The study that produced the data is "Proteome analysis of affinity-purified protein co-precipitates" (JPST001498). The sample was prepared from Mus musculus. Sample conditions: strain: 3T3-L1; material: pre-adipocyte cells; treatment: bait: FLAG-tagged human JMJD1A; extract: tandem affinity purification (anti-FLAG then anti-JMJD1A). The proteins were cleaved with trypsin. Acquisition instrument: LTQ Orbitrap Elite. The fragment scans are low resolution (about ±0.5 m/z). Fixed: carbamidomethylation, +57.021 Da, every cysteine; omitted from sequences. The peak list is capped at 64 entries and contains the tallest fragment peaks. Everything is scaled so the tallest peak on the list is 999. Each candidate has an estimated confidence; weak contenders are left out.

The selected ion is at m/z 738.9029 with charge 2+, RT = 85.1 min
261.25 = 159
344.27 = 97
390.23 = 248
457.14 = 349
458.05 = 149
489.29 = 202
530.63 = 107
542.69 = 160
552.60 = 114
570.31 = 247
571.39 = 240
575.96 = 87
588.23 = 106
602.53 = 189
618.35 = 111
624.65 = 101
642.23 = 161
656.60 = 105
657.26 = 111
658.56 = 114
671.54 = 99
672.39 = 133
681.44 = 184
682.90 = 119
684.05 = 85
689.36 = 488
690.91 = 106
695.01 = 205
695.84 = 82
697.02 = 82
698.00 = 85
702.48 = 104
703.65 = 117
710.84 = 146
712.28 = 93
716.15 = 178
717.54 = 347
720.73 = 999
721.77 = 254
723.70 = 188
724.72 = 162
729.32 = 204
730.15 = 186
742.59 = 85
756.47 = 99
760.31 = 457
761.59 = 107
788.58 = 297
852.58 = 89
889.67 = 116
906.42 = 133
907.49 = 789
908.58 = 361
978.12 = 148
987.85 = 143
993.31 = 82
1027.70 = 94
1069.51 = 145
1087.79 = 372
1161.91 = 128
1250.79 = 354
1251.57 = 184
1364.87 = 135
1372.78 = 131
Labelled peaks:
y8: 907.49
y6: 689.36
y7: 760.31
b10: 1087.79
y8 isotope: 908.58
y11: 1250.79
b4: 457.14
b6: 717.54
b7: 788.58
y3: 390.23
b5: 570.31
y4: 489.29
y5: 602.53
y2: 261.25
b4 isotope: 458.05
b10-H2O: 1069.51
y6-NH3: 672.39
Candidate: ILDDIFASLVQ(+0.98)NK
Probability: 70%
Alternative assignments: ILDDIFASLVQN(+0.98)K (30%)
The site of the modification is ambiguous.
Observed mass: 1475.791 Da